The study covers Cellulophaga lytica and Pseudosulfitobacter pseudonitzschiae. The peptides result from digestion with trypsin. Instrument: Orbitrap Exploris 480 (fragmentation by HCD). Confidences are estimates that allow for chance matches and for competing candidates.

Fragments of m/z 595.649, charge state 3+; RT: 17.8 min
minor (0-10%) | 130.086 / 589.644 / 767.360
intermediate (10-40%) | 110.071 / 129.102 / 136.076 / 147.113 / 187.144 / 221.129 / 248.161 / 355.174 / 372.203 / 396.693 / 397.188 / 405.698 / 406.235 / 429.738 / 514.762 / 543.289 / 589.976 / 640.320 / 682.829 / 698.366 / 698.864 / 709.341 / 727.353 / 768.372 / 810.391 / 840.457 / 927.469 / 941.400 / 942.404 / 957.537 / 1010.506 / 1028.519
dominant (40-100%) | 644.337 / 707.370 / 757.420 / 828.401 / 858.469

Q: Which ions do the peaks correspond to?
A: imm H at 110.071; y1-H2O at 129.102; y1-NH3 at 130.086; y1 at 147.113; y2 at 248.161; b3-NH3 at 355.174; b3 at 372.203; b8-H2O 2+ at 405.698; y4 at 406.235; y8 2+ at 429.738; b10 2+ at 514.762; y5 at 543.289; prec-H2O 3+ at 589.644; prec-NH3 3+ at 589.976; b6 at 640.320; y6 at 644.337; y14-H2O 2+ at 698.366; y14-NH3 2+ at 698.864; y14 2+ at 707.370; b7-H2O at 709.341; b7 at 727.353; y7 at 757.420; b8-H2O at 810.391; b8 at 828.401; y8-H2O at 840.457; y8 at 858.469; b9 at 927.469; y9 at 957.537; b10-H2O at 1010.506; b10 at 1028.519

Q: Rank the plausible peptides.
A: KGWPGNSTVTLTHSATK
How sure: 99%

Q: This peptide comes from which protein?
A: Bifunctional protein FolD (folD, F0RF32, Cellulophaga lytica), residues 180 to 196.

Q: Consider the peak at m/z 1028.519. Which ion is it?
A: m/z 1028.519 is labelled b10, which refers to the first 10 residues (KGWPGNSTVT), charge 1+.

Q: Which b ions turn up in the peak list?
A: b3, b6, b7, b8, b9 and b10.

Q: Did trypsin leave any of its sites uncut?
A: 1; cleavage was missed after K1.